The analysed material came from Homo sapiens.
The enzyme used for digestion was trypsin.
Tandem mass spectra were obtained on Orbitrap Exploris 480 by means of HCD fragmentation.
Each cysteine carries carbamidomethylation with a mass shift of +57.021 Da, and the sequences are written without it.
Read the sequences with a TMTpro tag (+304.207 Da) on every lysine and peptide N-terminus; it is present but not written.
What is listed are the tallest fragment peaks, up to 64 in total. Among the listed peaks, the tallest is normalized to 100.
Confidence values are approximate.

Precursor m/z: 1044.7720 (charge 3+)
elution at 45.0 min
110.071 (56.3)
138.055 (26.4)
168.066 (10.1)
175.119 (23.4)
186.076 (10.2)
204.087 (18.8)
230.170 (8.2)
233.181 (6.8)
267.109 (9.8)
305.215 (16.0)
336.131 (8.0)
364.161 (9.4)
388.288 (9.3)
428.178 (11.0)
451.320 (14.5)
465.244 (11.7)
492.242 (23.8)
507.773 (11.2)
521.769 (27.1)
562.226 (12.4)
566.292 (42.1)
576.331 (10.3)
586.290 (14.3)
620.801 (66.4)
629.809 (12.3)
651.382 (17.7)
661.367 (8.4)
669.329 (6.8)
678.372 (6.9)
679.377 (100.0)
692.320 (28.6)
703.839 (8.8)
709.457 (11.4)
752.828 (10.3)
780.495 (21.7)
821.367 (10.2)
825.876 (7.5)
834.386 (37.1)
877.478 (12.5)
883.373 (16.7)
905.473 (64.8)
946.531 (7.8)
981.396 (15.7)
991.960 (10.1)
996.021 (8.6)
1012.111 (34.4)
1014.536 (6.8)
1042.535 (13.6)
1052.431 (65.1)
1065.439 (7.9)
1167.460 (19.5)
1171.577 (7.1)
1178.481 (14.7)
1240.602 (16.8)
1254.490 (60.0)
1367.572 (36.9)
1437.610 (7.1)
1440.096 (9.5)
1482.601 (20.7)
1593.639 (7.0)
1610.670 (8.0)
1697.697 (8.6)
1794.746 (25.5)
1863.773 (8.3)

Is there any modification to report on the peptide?
Yes. To be listed: phosphorylation on S8.

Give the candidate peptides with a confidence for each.
- CTLPEHES(+79.97)PSQDISDACEAESTER, probability 99%

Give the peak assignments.
y1 +R	175.119
y4 +STE	492.242
y6 +AE	692.320
y7 +E	821.367
y8 +C	981.396
y9 +A	1052.431
y10 +D	1167.460
y11 +S	1254.490
y12 +I	1367.572
y13 +D	1482.601
y14 +Q	1610.670
y15 +S	1697.697
y16 +P	1794.746
b1 +C	465.244
b2 +T	566.292
b3 +L	679.377
b5 +PE	905.473
b6 +H	1042.535
b6 2+	521.769
b7 +E	1171.577
b7 2+	586.290
b12 2+	883.373
y14-NH3	1593.639
y17-H3PO4	1863.773
y19-H3PO4 2+	1065.439
y21-H3PO4 2+	1178.481
b3-H2O	661.367
b8-H3PO4	1240.602
b8-H3PO4 2+	620.801
b9-H3PO4 2+	669.329
b10-H2O 2+	752.828
b12-H3PO4 2+	834.386
b15-H3PO4 2+	991.960
a3	651.382
a5	877.478
a6	1014.536
precursor-H3PO4 3+	1012.111
internal EH	267.109
internal PEH	364.161
internal PSQD	428.178
imm H	110.071
cleaved tag	305.215

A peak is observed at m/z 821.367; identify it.
Peak m/z 821.367 -> y7: the last 7 residues (EAESTER), charge 1+.

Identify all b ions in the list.
b1, b2, b3, b5, b6, b7 and b12.